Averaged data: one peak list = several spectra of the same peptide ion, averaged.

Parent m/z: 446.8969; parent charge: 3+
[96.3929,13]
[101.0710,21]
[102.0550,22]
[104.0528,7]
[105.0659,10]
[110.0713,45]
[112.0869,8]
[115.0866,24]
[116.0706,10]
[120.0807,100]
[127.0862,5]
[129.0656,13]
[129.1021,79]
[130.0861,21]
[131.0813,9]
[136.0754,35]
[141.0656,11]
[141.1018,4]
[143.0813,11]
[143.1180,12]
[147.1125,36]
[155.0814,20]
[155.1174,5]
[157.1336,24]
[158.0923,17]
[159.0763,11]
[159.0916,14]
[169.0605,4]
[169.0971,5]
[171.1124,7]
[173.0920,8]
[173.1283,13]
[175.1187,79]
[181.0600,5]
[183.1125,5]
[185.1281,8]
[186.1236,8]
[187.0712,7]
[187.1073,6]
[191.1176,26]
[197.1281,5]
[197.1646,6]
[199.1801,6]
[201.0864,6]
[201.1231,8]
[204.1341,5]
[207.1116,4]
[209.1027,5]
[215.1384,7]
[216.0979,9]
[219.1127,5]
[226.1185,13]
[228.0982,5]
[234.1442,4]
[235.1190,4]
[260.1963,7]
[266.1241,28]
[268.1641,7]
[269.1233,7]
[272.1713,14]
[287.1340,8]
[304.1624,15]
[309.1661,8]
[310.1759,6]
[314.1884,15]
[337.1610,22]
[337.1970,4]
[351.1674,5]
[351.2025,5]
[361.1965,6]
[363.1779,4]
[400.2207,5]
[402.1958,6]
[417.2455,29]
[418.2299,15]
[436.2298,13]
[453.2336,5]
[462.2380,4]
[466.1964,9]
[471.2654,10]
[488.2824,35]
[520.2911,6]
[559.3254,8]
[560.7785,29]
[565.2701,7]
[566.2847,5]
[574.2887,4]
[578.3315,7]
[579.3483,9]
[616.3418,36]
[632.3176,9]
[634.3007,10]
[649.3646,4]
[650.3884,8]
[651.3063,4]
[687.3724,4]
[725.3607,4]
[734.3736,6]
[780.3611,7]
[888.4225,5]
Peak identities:
* 175.1187 = y1+
* 304.1624 = y2+
* 417.2455 = y3+
* 488.2824 = y4+
* 616.3418 = y6+
* 687.3724 = y7+
* 129.0656 = b2+
* 266.1241 = b3+
* 337.1610 = b4+
* 436.2298 = b5+
* 565.2701 = b6+
* 780.3611 = b9+
* 158.0923 = y1-NH3+
* 287.1340 = y2-NH3+
* 400.2207 = y3-NH3+
* 101.0710 = a2+
* 309.1661 = a4+
* 216.0979 = int SAG
* 102.0550 = Imm-E
* 110.0713 = Imm-H
* 112.0869 = Imm-R-NH3
ID: AGHAVESAGAALER (very high, 99%)
PTMs: none; Backbone bonds with an ion: 12 of 13; Residues the ladder does not order: A1-G2

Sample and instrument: Species: Escherichia coli. Ion dissociation was performed by HCD.